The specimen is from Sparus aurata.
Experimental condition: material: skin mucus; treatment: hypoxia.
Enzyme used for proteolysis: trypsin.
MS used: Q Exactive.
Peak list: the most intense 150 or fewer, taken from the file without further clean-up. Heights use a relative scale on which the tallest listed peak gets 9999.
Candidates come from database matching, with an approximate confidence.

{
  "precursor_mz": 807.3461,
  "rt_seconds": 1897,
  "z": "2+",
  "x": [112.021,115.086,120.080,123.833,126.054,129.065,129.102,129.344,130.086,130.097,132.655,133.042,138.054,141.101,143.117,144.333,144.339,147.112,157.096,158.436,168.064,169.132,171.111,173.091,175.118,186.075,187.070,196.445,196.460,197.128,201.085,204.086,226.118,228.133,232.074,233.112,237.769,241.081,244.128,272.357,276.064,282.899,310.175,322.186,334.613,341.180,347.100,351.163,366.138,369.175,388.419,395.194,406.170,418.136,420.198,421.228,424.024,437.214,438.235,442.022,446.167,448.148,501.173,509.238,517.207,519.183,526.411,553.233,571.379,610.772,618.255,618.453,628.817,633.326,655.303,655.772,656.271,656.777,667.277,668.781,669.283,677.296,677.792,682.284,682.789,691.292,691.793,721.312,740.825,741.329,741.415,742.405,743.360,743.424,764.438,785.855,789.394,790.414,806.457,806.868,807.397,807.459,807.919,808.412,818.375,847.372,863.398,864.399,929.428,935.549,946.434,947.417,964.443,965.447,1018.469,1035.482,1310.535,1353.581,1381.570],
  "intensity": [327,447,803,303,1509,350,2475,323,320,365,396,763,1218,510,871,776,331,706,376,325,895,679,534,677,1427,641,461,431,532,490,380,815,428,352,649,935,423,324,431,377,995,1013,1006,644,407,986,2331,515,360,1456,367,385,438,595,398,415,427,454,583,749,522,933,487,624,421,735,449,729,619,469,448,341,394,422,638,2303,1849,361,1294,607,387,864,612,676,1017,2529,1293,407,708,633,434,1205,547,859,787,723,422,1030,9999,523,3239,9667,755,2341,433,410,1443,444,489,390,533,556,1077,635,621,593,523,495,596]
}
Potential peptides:
* GDKHDNPVTAC[Carbamidomethyl]DAVD - almost certain
Modified residues: carbamidomethylation on C11
Theoretical neutral mass: 1612.6787 Da
Precursor mass error: -0.7 ppm
Explained intensity: 26%
Taxon: Sparus aurata
Order not fixed by the main ion series: G1-D2, K3-D5, P7-V8, C11-D12
Marked peaks:
233.112: y2
947.417: y9
721.312: y13^2
553.233: b5
667.277: b6
863.398: b8
964.443: b9
1035.482: b10
1310.535: b12
655.772: b12^2
1381.570: b13
691.292: b13^2
740.825: b14^2
420.198: b4-H2O
946.434: b9-H2O
509.238: b10-H2O^2
682.284: b13-H2O^2
1353.581: a13
347.100: internal AC[Carbamidomethyl]D
418.136: internal AC[Carbamidomethyl]DA
446.167: internal C[Carbamidomethyl]DAV
448.148: internal TAC[Carbamidomethyl]D
133.042: immonium C(cam)
656.271: b12^2 M+1
656.777: b12^2 M+2
682.789: b13-H2O^2 M+1
691.793: b13^2 M+1
741.329: b14^2 M+1
864.399: b8 M+1
965.447: b9 M+1